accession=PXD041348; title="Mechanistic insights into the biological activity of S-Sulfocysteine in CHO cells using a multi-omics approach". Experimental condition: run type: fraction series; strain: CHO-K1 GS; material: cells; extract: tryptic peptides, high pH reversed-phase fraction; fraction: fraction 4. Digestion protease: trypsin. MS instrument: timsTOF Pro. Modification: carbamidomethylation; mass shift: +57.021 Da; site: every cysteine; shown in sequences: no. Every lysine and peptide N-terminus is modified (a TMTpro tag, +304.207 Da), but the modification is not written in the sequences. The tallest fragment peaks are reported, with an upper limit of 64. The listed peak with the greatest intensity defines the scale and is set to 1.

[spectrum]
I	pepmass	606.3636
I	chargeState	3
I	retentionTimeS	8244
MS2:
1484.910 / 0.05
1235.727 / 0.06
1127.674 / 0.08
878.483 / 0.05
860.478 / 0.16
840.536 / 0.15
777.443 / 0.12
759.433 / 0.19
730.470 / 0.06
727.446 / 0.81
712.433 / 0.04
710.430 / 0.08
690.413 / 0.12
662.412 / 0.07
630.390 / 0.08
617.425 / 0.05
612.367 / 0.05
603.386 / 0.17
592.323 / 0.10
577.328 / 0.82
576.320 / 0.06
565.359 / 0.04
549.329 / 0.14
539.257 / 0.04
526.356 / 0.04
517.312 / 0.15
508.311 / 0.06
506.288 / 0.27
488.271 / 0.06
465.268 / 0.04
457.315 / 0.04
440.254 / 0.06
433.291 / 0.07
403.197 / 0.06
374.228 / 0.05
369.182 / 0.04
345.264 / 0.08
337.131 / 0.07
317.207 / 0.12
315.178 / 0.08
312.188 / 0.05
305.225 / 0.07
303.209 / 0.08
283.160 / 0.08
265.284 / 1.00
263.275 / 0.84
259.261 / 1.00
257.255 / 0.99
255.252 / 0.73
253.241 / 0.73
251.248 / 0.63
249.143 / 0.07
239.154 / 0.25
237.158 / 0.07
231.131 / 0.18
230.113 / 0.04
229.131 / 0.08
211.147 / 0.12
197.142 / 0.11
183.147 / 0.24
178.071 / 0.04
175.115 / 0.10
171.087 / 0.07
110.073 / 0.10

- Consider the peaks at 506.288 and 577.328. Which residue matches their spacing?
  They sit 71.040 apart, and that matches alanine (A) (residue mass 71.037).

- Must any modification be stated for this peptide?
  No modification to report.

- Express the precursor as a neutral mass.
  Mass (neutral) 1816.069 Da, computed as (m/z − 1.00728) × 3.

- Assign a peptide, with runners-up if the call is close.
  1. SNAISTVLPLTQLR | 99%

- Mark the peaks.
  440.254 int(PLTQ), 488.271 b2-H2O, 506.288 b2, 517.312 y4, 549.329 a3, 577.328 b3, 612.367 y11-NH3++, 630.390 y5, 662.412 a4, 690.413 b4, 710.430 y6-NH3, 727.446 y6, 759.433 b5-H2O, 777.443 b5, 840.536 y7, 860.478 b6-H2O, 878.483 b6, 1127.674 y10